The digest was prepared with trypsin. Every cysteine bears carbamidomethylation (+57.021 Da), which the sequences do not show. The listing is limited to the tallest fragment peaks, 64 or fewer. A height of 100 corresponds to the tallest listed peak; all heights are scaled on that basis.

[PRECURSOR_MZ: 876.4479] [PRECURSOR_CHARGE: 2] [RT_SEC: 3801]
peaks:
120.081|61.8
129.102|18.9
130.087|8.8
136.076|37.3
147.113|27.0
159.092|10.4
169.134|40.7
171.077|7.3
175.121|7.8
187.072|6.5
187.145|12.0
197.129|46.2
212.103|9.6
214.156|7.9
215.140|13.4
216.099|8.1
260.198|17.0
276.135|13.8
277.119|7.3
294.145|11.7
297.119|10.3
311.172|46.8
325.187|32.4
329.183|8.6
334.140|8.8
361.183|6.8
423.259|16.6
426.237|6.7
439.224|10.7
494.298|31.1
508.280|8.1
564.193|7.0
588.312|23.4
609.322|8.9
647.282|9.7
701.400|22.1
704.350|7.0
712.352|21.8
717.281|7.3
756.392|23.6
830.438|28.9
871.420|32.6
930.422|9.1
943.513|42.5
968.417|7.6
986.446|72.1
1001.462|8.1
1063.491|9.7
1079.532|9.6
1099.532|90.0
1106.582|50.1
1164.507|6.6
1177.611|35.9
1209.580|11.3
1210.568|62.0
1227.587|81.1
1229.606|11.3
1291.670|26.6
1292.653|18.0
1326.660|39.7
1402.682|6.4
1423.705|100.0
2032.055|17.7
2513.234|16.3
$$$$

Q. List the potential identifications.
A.
1. LTNPVQLDDFDAYIK [99%]

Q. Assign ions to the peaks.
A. 120.081 -> imm(F); 129.102 -> y1-H2O; 130.087 -> y1-NH3; 136.076 -> imm(Y); 147.113 -> y1; 187.072 -> internal-DA; 187.145 -> a2; 197.129 -> b2-H2O; 212.103 -> internal-NP; 215.140 -> b2; 216.099 -> internal-TN; 260.198 -> y2; 311.172 -> b3-H2O; 325.187 -> internal-PVQ; 329.183 -> b3; 334.140 -> internal-FDA; 423.259 -> y3; 426.237 -> b4; 494.298 -> y4; 508.280 -> b5-NH3; 609.322 -> y5; 712.352 -> y12 2+; 756.392 -> y6; 871.420 -> y7; 986.446 -> y8; 1099.532 -> y9; 1209.580 -> y10-H2O; 1210.568 -> y10-NH3; 1227.587 -> y10; 1326.660 -> y11; 1423.705 -> y12

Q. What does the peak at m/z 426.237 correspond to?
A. The ion observed at m/z 426.237 is b4. It represents the first 4 residues (LTNP), charge 1+.

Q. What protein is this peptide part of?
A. Receptor-type tyrosine-protein phosphatase O (PTPRO, Q16827), residues 914 to 928.